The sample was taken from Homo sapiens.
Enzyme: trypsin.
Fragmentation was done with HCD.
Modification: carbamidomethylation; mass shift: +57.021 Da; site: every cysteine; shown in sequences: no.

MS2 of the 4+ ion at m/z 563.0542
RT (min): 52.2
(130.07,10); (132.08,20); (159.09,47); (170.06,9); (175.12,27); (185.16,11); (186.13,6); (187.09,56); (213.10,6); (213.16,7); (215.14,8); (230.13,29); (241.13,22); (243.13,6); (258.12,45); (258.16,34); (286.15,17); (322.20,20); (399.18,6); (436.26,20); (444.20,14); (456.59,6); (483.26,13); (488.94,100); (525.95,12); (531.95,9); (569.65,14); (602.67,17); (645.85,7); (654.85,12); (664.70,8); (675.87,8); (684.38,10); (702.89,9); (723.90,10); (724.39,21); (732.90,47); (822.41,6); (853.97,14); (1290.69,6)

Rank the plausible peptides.
* AWWVLEPPGARDVEAQLRR: confident, 99%

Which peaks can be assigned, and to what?
175.12,y1
322.20,y5^2+
215.14,y5^3+
436.26,y7^2+
684.38,y12^2+
456.59,y12^3+
732.90,y13^2+
488.94,y13^3+
531.95,y14^3+
853.97,y15^2+
569.65,y15^3+
602.67,y16^3+
664.70,y17^3+
258.12,b2
444.20,b3
675.87,y12-NH3^2+
723.90,y13-H2O^2+
724.39,y13-NH3^2+
230.13,a2
185.16,internal VL-CO
213.16,internal VL
243.13,internal LE
258.16,internal WV-CO
286.15,internal WV
159.09,W immonium

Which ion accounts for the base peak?
The identity of the m/z 488.94 peak is y13^3+: the last 13 residues (PPGARDVEAQLRR), charge 3+.